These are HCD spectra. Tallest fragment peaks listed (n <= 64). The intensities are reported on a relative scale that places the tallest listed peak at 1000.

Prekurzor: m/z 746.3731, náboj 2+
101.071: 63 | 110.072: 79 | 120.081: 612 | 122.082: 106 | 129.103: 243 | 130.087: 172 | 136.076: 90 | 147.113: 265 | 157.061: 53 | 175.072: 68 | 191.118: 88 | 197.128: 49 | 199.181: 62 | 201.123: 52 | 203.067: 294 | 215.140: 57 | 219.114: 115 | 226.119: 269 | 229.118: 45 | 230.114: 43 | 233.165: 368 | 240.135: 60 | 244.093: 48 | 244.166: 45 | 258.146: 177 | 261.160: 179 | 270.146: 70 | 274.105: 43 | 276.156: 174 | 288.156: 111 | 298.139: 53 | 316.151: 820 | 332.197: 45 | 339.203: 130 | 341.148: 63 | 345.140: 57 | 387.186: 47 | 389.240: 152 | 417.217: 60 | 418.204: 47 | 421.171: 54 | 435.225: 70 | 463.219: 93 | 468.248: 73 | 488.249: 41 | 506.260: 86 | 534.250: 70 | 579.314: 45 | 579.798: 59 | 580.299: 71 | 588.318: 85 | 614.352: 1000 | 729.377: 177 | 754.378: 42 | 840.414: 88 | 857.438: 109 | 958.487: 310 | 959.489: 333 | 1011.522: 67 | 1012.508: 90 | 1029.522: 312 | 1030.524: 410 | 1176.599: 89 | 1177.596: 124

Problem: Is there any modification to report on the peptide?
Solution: Nope.

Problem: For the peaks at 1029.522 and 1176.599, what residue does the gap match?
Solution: The step is 147.077; phenylalanine (F) has residue mass 147.068 and matches it.

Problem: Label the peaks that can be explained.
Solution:
  147.113 y1
  276.156 y2
  389.240 y3
  614.352 y5
  729.377 y6
  857.438 y7
  958.487 y8
  1029.522 y9
  1176.599 y10
  203.067 b2
  316.151 b3
  463.219 b4
  129.103 y1-H2O
  130.087 y1-NH3
  258.146 y2-H2O
  840.414 y7-NH3
  1011.522 y9-H2O
  506.260 y9-H2O 2+
  579.798 y10-H2O 2+
  298.139 b3-H2O
  175.072 a2
  288.156 a3
  435.225 a4
  191.118 int(FA-CO)
  201.123 int(DL-CO)
  219.114 int(FA)
  226.119 int(PQ)
  229.118 int(DL)
  230.114 int(TQ)
  233.165 int(LF-CO)
  244.093 int(QD)
  261.160 int(LF)
  332.197 int(LFA)
  339.203 int(PQI)
  341.148 int(QDP)
  345.140 int(TQD)
  468.248 int(PQIE)
  101.071 imm(Q)
  120.081 imm(F)
  580.299 y10-H2O 2+ iso1
  959.489 y8 iso1
  1177.596 y10 iso1

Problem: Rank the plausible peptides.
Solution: SDLFATQDPQIEK
Probability: 99%

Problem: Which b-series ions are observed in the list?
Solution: b2, b3 and b4.

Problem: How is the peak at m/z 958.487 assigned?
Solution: The m/z 958.487 peak is y8, meaning the last 8 residues (TQDPQIEK), charge 1+.